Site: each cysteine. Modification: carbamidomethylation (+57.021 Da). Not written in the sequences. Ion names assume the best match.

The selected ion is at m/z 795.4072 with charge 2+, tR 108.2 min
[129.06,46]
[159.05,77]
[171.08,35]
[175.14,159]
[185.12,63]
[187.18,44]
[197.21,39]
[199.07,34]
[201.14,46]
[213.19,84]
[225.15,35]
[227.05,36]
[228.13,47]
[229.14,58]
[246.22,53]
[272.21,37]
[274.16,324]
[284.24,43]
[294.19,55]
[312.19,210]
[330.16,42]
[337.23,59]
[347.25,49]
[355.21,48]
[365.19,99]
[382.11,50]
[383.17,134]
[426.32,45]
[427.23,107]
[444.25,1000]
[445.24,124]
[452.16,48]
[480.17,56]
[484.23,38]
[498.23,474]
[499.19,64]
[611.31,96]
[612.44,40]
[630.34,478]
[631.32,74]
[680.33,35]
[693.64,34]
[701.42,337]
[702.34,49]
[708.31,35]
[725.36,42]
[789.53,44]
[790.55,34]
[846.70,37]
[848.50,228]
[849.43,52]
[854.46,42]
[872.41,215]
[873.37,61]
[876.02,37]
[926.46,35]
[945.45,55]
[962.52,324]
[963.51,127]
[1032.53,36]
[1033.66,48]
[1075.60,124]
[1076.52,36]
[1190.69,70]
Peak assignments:
159.05 → imm(W)
175.14 → y(1)
225.15 → b(2)-NH3
228.13 → y(2)-H2O
229.14 → y(2)-NH3
246.22 → y(2)
312.19 → b(3)-NH3
330.16 → y(3)-NH3
347.25 → y(3)
383.17 → b(4)-NH3
426.32 → y(4)-H2O
427.23 → y(4)-NH3
444.25 → y(4)
445.24 → y(4) isotope
498.23 → b(5)-NH3
499.19 → b(5)-NH3 isotope
611.31 → b(6)-NH3
630.34 → y(5)
701.42 → y(6)
702.34 → y(6) isotope
725.36 → b(7)-NH3
848.50 → y(7)
849.43 → y(7) isotope
872.41 → b(8)-NH3
873.37 → b(8)-NH3 isotope
945.45 → y(8)-NH3
962.52 → y(8)
963.51 → y(8) isotope
1075.60 → y(9)
1076.52 → y(9) isotope
1190.69 → y(10)
Top candidate: QLSADLNFAWPTAR - 0.99
Theoretical neutral mass: 1588.7998 Da
Intensity explained: 73%
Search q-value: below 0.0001
Species: Mycolicibacterium smegmatis
Observed mass: 1588.800 Da

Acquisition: Sample: Mycolicibacterium smegmatis. Sample details: material: whole cells; medium: Middlebrook 7H9; time: mid-exponential phase (OD600 0.8); genotype: wild type. Enzyme: trypsin. The measurements were made on Orbitrap Fusion. Low-resolution MS/MS; allow 0.5 m/z on fragment masses.